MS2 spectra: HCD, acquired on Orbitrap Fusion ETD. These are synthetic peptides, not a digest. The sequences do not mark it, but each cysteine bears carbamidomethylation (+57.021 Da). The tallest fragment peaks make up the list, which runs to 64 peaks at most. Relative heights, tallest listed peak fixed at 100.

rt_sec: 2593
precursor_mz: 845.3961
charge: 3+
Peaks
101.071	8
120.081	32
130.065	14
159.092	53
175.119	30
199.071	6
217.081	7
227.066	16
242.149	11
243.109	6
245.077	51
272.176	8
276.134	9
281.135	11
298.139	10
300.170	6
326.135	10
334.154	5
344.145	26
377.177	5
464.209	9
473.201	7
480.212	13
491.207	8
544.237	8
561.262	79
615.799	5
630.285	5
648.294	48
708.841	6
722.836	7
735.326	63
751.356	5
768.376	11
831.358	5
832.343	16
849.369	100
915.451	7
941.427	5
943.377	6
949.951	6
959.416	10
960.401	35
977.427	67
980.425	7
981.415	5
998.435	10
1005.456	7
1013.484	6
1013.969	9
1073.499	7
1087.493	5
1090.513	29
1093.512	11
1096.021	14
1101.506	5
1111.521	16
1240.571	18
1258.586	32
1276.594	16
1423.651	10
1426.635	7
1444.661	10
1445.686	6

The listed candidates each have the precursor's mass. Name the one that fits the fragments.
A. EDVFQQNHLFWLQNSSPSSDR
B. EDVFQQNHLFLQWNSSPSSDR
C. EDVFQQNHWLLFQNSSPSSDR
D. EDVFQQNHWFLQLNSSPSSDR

Answer: A

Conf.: 0.99
Assigned peaks: 101.071: immonium Q | 120.081: immonium F | 159.092: immonium W | 175.119: y1 | 217.081: a2 | 227.066: b2-H2O | 242.149: int LQ | 243.109: int QN | 245.077: b2 | 272.176: int WL-CO | 276.134: int FQ | 281.135: y5++ | 300.170: int WL | 326.135: b3-H2O | 334.154: int FW | 344.145: b3 | 377.177: y3 | 464.209: y4 | 473.201: b4-H2O | 480.212: y9-H2O++ | 544.237: y5-NH3 | 561.262: y5 | 630.285: y6-H2O | 648.294: y6 | 722.836: b11++ | 735.326: y7 | 831.358: y8-H2O | 832.343: y8-NH3 | 849.369: y8 | 949.951: y16-NH3++ | 959.416: y9-H2O | 960.401: y9-NH3 | 977.427: y9 | 980.425: b8-H2O | 981.415: b8-H2O 13C | 998.435: b8 | 1013.484: y17-H2O++ | 1013.969: y17-NH3++ | 1090.513: y10 | 1093.512: b9-H2O | 1096.021: y18++ | 1111.521: b9 | 1240.571: b10-H2O | 1258.586: b10 | 1276.594: y11 | 1423.651: y12 | 1444.661: b11 | 1445.686: b11 13C